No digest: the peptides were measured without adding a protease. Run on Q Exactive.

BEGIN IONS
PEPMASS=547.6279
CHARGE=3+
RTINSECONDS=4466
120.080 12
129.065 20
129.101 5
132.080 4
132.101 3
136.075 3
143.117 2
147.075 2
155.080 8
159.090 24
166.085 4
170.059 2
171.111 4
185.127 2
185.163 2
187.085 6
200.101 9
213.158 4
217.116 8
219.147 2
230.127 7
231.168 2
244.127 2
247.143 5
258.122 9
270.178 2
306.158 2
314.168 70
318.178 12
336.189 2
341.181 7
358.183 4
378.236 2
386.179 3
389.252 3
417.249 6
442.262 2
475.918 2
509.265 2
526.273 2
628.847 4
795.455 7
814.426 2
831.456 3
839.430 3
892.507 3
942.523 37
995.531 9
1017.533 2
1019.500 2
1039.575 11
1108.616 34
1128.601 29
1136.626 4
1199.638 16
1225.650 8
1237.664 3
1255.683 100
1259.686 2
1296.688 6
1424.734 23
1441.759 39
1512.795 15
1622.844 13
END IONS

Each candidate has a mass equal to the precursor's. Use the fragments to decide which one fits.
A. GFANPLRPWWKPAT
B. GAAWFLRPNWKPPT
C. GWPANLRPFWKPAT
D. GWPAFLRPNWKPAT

B, which is GAAWFLRPNWKPPT. Matched b and y ions by option: 1 for A, 13 for B, 1 for C and 1 for D.

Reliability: 0.99
Fragment assignments:
120.080: F immonium
129.065: b2
159.090: W immonium
200.101: b3
217.116: y2
230.127: internal AW-CO
258.122: internal AW
306.158: y5-NH3++
314.168: y3
358.183: a4
386.179: b4
442.262: y4
526.273: internal PNWK
839.430: y7
995.531: y8
1108.616: y9
1237.664: y10-H2O
1255.683: y10
1424.734: b12
1441.759: y11
1512.795: y12